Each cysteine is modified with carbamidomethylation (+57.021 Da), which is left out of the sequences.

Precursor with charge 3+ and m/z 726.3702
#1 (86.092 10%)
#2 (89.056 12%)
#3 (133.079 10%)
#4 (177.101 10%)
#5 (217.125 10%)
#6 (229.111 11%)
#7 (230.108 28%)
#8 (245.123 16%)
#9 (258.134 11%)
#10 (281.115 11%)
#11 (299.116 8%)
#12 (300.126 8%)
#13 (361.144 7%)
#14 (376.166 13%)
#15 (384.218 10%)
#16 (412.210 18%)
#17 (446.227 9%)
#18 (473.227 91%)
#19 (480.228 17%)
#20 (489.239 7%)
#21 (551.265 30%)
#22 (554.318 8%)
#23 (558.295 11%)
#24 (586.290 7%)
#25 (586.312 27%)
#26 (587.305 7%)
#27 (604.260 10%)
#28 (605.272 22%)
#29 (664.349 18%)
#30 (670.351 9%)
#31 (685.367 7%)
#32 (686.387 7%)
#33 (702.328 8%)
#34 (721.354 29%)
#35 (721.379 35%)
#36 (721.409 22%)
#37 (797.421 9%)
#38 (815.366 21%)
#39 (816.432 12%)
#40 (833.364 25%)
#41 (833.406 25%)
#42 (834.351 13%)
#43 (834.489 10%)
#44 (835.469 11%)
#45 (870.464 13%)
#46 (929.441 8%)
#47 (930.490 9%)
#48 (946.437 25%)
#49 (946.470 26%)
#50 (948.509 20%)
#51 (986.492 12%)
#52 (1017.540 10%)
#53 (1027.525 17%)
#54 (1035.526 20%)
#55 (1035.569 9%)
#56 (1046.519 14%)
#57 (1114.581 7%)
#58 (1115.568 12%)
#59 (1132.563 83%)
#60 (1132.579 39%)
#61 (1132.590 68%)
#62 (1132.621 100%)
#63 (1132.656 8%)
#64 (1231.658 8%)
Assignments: 721.379 is y7, 948.509 is y9, 1035.526 is y10, 1132.590 is y11, 1231.658 is y12, 230.108 is b2, 605.272 is b5, 946.470 is b8, 930.490 is y9-H2O, 1017.540 is y10-H2O, 1114.581 is y11-H2O, 1115.568 is y11-NH3, 558.295 is y11-NH3++, 815.366 is b7-H2O, 929.441 is b8-NH3, 1027.525 is b9-H2O, 376.166 is int MPF
Call: TQMPFLDLVPSNLGLAGFEK
Match confidence: high
Chemical formula: C100H157N23O29S
Mass error: -16.1 ppm
Cleavages seen: 7 of 19
Measured neutral mass: 2176.089 Da

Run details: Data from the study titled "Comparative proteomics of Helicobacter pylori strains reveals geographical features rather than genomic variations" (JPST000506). Recorded for this sample: organism: Helicobacter pylori. The peptides come from proteins digested with trypsin.